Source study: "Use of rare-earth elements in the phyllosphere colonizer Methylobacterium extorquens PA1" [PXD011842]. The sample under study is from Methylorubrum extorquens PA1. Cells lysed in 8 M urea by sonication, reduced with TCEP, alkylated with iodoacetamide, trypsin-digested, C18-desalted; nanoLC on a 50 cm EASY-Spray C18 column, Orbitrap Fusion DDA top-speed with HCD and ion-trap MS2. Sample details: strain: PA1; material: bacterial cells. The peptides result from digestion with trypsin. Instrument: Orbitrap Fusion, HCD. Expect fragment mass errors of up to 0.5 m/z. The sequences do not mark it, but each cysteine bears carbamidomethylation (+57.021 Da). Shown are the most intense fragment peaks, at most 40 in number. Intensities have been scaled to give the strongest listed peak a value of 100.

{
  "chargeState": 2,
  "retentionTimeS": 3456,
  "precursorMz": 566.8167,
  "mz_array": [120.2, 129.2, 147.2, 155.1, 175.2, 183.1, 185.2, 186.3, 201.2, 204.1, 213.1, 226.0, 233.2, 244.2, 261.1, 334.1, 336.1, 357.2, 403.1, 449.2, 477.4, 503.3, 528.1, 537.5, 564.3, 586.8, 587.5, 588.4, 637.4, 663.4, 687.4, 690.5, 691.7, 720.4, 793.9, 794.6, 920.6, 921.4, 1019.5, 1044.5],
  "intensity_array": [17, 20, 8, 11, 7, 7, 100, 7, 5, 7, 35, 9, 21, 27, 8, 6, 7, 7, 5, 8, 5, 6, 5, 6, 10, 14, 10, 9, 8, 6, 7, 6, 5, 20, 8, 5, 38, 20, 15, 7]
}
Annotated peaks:
147.2,y1
244.2,y2
357.2,y3
690.5,y6
920.6,y8
1019.5,y9
213.1,b2
663.4,b6
129.2,y1-H2O
226.0,y2-H2O
185.2,a2
921.4,y8 13C
First choice: IVDDGYLLPK - confident
Modified residues: none; Monoisotopic mass: 1131.6176 Da; Explained intensity: 55%; Cleavages seen: 7 of 9; Neutral mass: 1131.619 Da; Order taken from the database: G5-Y6